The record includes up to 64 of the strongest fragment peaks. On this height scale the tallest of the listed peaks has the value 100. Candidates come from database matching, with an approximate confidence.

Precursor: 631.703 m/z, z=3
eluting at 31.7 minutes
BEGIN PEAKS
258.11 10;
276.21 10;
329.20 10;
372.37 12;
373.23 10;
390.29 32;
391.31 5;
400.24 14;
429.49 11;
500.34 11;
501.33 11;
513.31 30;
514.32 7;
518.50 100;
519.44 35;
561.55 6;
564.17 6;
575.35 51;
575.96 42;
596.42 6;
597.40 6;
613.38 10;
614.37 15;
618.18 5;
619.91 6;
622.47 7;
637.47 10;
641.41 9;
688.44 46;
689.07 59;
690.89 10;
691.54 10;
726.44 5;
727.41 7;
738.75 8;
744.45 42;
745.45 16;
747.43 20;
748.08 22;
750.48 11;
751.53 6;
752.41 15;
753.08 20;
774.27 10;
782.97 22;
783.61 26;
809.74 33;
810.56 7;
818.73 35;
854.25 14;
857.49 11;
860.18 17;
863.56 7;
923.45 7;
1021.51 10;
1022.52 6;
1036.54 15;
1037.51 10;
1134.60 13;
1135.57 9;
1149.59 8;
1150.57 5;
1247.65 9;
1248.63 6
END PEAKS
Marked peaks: 276.21 [y2+ +TR], 390.29 [y3+ +N], 744.45 [y6+ +LLQ], 857.49 [y7+ +L], 429.49 [y7++], 690.89 [y12++], 747.43 [y13++ +L], 782.97 [y14++ +A], 818.73 [y15++ +A], 854.25 [y16++ +A], 258.11 [b3+ +DAA], 329.20 [b4+ +A], 400.24 [b5+ +A], 513.31 [b6+ +L], 641.41 [b7+ +K], 923.45 [b10+ +PGQ], 1036.54 [b11+ +I], 1149.59 [b12+ +L], 575.35 [b12++], 688.44 [b14++ +LL], 752.41 [b15++ +Q], 809.74 [b16++ +N], 860.18 [b17++ +T], 500.34 [y4-H2O+], 614.37 [y5-NH3+], 726.44 [y6-H2O+], 727.41 [y6-NH3+], 518.50 [y4+ or b11++], 613.38 [y5-H2O+ or a7+], 391.31 [y3+ M+1], 514.32 [b6+ M+1], 745.45 [y6+ M+1], 1037.51 [b11+ M+1], 1150.57 [b12+ M+1]
Matches:
1. DAAAALKPGQILLLQNTR: 0.99
PTMs: none | Elemental formula: C83H145N25O25 | Calculated monoisotopic mass: 1892.0843 Da | Explained intensity: 62% | Order not shown by the fragments: D1-A2, P8-Q10

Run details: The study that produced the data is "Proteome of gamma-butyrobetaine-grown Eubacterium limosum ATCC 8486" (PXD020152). The analysed material came from Eubacterium limosum. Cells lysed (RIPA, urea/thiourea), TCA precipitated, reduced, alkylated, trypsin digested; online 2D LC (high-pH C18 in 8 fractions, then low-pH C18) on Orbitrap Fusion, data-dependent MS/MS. Sample details: strain: ATCC 8486; genome: CP019962.1; material: cells; treatment: gamma-butyrobetaine as growth substrate; dose: 50 mM; medium: defined anaerobic low salt medium. The peptides result from digestion with trypsin. Instrument for these spectra: Orbitrap Fusion. Fragments were measured at unit resolution, so match them within 0.5 m/z.